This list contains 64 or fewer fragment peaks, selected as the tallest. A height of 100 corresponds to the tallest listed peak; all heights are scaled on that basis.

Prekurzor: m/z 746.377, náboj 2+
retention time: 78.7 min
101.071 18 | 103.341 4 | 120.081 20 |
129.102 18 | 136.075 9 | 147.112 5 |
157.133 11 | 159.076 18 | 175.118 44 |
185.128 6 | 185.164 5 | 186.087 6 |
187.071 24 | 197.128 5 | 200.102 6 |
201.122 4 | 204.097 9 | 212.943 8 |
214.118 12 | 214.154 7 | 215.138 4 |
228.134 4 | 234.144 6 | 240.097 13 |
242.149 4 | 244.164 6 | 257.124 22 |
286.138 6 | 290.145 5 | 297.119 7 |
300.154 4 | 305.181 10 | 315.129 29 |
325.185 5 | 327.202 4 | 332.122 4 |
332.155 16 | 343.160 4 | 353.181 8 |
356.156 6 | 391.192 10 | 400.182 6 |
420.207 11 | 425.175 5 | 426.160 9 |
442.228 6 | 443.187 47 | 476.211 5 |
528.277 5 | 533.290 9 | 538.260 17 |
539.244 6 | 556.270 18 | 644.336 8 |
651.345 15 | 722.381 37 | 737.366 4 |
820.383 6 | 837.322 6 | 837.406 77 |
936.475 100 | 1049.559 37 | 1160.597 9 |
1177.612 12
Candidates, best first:
1. DAQQIVDALFTDR	0.99
Monoisotopic mass: 1490.7365 Da | Backbone bonds with an ion: 11 of 12 | Organism: Stylophora pistillata | Measured neutral mass: 1490.739 Da
Assignments: {"imm Q": 101.07, "imm F": 120.08, "int. AL-CO": 157.13, "a2": 159.08, "y1": 175.12, "int. AL": 185.13, "b2": 187.07, "int. AQ": 200.10, "int. QI-CO": 214.15, "int. QI": 242.15, "int. QQ": 257.12, "int. VDA": 286.14, "y2": 290.15, "b3-H2O": 297.12, "int. DAL": 300.15, "b3": 315.13, "y6-NH3++": 353.18, "y3": 391.19, "b4-H2O": 425.18, "b4-NH3": 426.16, "b4": 443.19, "a5": 528.28, "y4": 538.26, "b5-NH3": 539.24, "b5": 556.27, "y11-H2O++": 644.34, "y5": 651.35, "y6": 722.38, "precursor-H2O++": 737.37, "y7-NH3": 820.38, "y7": 837.41, "y8": 936.48, "y9": 1049.56, "y10-NH3": 1160.60, "y10": 1177.61}

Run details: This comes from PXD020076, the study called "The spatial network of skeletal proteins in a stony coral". The material is from Stylophora pistillata. Bleached skeletal powder cross-linked with BS3 (5 or 10 mM), decalcified in 0.5 M EDTA into soluble and insoluble fractions, SDS-PAGE stacked, in-gel trypsin digestion; C18 reversed-phase LC-MS/MS on Q Exactive HF, cross-link search. Sample details: material: skeleton (cleaned skeletal powder); treatment: BS3 cross-linking; extract: EDTA-insoluble skeletal organic matrix. The peptides result from digestion with trypsin. The experiment used Q Exactive HF as its mass spectrometer.